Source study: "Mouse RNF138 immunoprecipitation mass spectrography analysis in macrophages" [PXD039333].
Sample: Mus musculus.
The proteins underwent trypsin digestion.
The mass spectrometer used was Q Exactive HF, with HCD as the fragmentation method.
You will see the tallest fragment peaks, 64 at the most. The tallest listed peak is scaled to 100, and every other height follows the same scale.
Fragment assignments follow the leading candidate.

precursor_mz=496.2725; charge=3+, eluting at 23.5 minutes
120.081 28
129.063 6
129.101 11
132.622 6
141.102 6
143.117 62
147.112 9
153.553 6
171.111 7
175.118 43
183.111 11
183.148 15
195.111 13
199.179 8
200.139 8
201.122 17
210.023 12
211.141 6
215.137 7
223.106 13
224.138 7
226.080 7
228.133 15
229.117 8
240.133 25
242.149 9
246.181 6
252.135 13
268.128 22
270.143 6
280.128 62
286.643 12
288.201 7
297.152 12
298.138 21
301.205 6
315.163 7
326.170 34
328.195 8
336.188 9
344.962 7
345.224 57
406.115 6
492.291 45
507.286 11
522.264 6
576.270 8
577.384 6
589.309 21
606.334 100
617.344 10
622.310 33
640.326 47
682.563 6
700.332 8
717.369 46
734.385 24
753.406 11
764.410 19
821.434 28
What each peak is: immonium F at 120.081, int GL-CO at 143.117, int GL at 171.111, y1 at 175.118, int PI-CO at 183.148, int ID-CO at 201.122, int PI at 211.141, int ID at 229.117, int LQ at 242.149, y2 at 288.201, b2-H2O at 297.152, b2-NH3 at 298.138, b2 at 315.163, int PID at 326.170, y3-NH3 at 328.195, y3 at 345.224, y4 at 492.291, b4-H2O at 507.286, y5-NH3 at 589.309, y5 at 606.334, b5-H2O at 622.310, b5 at 640.326, y6-NH3 at 717.369, y6 at 734.385, b6 at 753.406
Best hit: [Carbamidomethyl]-EKPIDLQNFGLR
Reliability: 0.55
Other candidates: E[Carbamidomethyl]KPIDLQNFGLR (0.15)
Precursor neutral mass: 1485.796 Da